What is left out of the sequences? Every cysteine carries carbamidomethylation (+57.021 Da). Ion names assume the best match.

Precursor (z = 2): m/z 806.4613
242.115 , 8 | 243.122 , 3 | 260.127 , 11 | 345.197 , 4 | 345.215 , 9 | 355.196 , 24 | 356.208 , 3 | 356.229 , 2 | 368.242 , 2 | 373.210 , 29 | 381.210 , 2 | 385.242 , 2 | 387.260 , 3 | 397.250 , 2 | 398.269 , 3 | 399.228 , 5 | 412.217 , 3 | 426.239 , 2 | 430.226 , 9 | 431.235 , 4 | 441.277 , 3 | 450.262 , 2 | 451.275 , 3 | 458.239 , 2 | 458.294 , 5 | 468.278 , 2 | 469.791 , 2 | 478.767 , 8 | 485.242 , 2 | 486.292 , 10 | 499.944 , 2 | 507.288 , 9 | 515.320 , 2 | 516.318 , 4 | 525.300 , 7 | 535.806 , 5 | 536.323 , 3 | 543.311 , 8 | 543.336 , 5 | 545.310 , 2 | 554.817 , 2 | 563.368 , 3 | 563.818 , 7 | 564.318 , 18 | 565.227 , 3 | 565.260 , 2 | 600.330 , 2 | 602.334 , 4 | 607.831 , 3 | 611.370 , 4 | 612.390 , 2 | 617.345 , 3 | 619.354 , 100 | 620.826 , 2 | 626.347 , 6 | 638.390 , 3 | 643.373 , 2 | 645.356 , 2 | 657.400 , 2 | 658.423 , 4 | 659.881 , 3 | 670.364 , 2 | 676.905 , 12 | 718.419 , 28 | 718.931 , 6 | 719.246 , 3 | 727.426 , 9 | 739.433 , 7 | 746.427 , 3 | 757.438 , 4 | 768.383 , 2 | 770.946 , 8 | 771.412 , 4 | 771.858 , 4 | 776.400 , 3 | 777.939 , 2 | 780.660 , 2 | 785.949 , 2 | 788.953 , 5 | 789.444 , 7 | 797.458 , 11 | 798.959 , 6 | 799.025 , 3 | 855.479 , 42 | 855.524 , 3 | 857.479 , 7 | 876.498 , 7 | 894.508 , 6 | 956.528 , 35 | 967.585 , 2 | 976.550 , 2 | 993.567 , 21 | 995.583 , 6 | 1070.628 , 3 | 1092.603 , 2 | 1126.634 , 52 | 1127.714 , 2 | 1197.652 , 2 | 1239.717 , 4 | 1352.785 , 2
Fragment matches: {"y5": 619.354, "y6": 718.419, "y7": 855.479, "y8": 956.528, "y8++": 478.767, "y10": 1126.634, "y10++": 563.818, "y11": 1239.717, "y12": 1352.785, "y12++": 676.905, "y13++": 727.426, "y14++": 770.946, "b3": 260.127, "b4": 373.210, "b5": 486.292, "b6": 543.311, "b8": 757.438, "b9": 894.508, "b10": 993.567, "y5-NH3": 602.334, "y10-H2O++": 554.817, "b3-H2O": 242.115, "b4-H2O": 355.196, "b5-H2O": 468.278, "b6-H2O": 525.300, "b7-H2O": 638.390, "b8-H2O": 739.433, "b9-H2O": 876.498, "a5": 458.294, "a6": 515.320, "parent-H2O++": 797.458, "internal TLIG": 385.242}
Best hit: ASTLIGLTHVPAYIR
Est. probability: 99%
Modified residues: none
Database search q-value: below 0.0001
Precursor neutral mass: 1610.908 Da
Residues whose order the peaks leave open: P11-R15

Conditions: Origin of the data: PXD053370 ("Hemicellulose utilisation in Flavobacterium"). Sample: Flavobacterium sp. F52. Sample conditions: strain: DSM2064 (UW101); material: whole cells; medium: minimal A medium with xyloglucan. The protease here was trypsin. Spectra from Orbitrap Fusion.